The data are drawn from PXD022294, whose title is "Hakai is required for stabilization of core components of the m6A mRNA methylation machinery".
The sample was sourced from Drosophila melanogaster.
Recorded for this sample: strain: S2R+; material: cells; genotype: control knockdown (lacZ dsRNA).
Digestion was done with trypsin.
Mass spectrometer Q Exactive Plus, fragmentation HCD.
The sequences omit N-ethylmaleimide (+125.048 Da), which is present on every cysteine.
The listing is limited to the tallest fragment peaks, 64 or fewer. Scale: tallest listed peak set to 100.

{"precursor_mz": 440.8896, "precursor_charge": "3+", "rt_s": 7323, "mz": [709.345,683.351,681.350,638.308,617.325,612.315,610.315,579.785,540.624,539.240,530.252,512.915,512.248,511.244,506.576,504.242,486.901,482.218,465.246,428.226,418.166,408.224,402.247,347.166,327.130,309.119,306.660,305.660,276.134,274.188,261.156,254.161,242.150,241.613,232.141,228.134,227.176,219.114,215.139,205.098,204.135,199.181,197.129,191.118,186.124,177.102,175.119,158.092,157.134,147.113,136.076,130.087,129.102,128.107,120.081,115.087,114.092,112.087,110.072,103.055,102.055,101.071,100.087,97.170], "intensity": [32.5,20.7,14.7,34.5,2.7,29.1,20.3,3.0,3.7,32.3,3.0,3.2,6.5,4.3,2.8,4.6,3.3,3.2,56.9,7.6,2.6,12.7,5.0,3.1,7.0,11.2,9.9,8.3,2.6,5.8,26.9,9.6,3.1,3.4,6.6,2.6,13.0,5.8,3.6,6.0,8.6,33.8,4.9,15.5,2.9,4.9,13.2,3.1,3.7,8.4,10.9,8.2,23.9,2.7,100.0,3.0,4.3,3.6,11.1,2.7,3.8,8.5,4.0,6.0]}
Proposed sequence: RPCGVAFGFGGK (very strong)
PTMs: only the fixed ones; Elemental formula: C60H89N17O15S; Calculated mass: 1319.6445 Da; Precursor error: +1.9 ppm; Protein match: Protein transport protein Sec31A (Sec31, A0A0B4LEZ1); Location: 380-391; Taxon: Drosophila melanogaster; Neutral mass: 1319.647 Da; Residues the ladder does not order: R1-P2
What each peak is:
mz,ion
147.113,y1
204.135,y2
261.156,y3
408.224,y4
465.246,y5
612.315,y6
306.660,y6 2+
683.351,y7
254.161,b2
482.218,b3
241.613,b3 2+
539.240,b4
638.308,b5
709.345,b6
129.102,y1-H2O
130.087,y1-NH3
186.124,y2-H2O
511.244,a4
610.315,a5
681.350,a6
177.102,internal FG-CO
191.118,internal AF-CO
205.098,internal FG
219.114,internal AF
228.134,internal GVA
276.134,internal AFG
112.087,imm(R-NH3)
120.081,imm(F)